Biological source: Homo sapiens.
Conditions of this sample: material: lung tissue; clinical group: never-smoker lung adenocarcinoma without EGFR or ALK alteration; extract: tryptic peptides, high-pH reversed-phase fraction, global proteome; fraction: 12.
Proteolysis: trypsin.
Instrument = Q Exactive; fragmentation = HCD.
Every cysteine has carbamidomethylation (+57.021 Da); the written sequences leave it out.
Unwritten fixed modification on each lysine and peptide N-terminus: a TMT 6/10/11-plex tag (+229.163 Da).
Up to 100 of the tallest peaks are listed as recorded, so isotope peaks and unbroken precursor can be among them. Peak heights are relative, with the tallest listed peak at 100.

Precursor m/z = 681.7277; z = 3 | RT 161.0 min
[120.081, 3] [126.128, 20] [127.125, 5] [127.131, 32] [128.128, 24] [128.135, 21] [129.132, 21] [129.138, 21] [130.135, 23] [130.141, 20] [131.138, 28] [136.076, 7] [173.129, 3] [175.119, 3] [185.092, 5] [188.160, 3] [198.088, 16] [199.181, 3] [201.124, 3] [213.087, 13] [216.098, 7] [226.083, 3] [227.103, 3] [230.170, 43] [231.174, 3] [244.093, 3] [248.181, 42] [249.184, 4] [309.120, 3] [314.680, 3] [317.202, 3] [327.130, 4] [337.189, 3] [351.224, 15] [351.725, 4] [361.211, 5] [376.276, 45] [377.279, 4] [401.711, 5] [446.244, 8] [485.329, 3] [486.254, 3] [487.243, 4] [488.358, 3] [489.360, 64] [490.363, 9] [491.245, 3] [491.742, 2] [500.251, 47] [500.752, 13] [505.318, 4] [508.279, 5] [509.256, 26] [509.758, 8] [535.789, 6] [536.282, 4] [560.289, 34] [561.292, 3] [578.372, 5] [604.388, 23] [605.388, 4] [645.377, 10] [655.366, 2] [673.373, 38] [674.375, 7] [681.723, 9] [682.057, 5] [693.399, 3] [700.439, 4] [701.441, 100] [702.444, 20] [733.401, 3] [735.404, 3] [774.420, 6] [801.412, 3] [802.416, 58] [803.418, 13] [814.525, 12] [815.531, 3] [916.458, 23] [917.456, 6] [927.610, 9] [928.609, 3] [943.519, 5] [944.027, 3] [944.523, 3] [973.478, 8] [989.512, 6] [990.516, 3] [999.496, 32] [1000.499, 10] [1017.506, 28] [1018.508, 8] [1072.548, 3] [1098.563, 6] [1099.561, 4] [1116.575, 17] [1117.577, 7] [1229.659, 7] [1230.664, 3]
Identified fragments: [(376.276, "y1"), (489.360, "y2"), (604.388, "y3"), (701.441, "y4"), (351.224, "y4^2"), (814.525, "y5"), (927.610, "y6"), (317.202, "b1"), (446.244, "b2"), (560.289, "b3"), (673.373, "b4"), (802.416, "b5"), (916.458, "b6"), (1017.506, "b7"), (1116.575, "b8"), (1229.659, "b9"), (655.366, "b4-18"), (999.496, "b7-18"), (1098.563, "b8-18"), (645.377, "a4"), (774.420, "a5"), (989.512, "a7"), (173.129, "int TV-28"), (185.092, "int PD-28"), (198.088, "int NT-18"), (201.124, "int TV"), (213.087, "int PD"), (216.098, "int NT"), (226.083, "int EN-18"), (244.093, "int EN"), (230.170, "cleaved tag"), (126.128, "reporter"), (127.125, "reporter"), (127.131, "reporter"), (128.128, "reporter"), (128.135, "reporter"), (129.132, "reporter"), (129.138, "reporter"), (130.135, "reporter"), (130.141, "reporter"), (131.138, "reporter"), (231.174, "cleaved tag iso1"), (351.725, "y4^2 iso1"), (377.279, "y1 iso1"), (490.363, "y2 iso1"), (561.292, "b3 iso1"), (605.388, "y3 iso1"), (674.375, "b4 iso1"), (702.444, "y4 iso1"), (803.418, "b5 iso1"), (815.531, "y5 iso1"), (917.456, "b6 iso1"), (928.609, "y6 iso1"), (990.516, "a7 iso1"), (1000.499, "b7-18 iso1"), (1018.508, "b7 iso1"), (1099.561, "b8-18 iso1"), (1117.577, "b8 iso1"), (1230.664, "b9 iso1")]
Best candidate: SENLENTVIIPDIK
Probability correct: 99%
Modifications: only the fixed ones | Molecular formula: C85[13C]8H157N19[15N]2O29 | Calculated mass: 2042.1665 Da | Precursor mass error: -2.6 ppm | Intensity explained: 78% | Cleavages seen: 13 of 13 | Protein's organism: Homo sapiens | Observed mass: 2042.161 Da